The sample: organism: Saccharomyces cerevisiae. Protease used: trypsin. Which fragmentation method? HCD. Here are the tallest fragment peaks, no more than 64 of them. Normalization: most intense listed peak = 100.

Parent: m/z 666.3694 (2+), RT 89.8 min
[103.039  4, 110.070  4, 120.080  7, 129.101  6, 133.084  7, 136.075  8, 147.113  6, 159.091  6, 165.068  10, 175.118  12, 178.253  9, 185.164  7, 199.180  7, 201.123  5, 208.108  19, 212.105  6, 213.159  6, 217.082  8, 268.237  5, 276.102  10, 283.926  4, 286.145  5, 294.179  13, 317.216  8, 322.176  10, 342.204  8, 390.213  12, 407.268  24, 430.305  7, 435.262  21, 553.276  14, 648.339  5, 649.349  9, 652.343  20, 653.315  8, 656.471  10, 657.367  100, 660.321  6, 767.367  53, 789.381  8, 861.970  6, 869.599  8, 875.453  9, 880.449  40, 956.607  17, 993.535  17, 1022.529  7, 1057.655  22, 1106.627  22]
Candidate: QPILLDVYSQR - 99%
Precursor error: -0.2 ppm | Intensity explained: 55% | Bonds covered: 8 of 10 | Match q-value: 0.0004
Peak annotations: 136.075 -> imm(Y), 175.118 -> y1, 208.108 -> b2-H2O, 322.176 -> b3-NH3, 342.204 -> internal LLD, 390.213 -> y3, 435.262 -> b4-NH3, 553.276 -> y4, 652.343 -> y5, 657.367 -> precursor-H2O^2, 767.367 -> y6, 880.449 -> y7, 993.535 -> y8, 1106.627 -> y9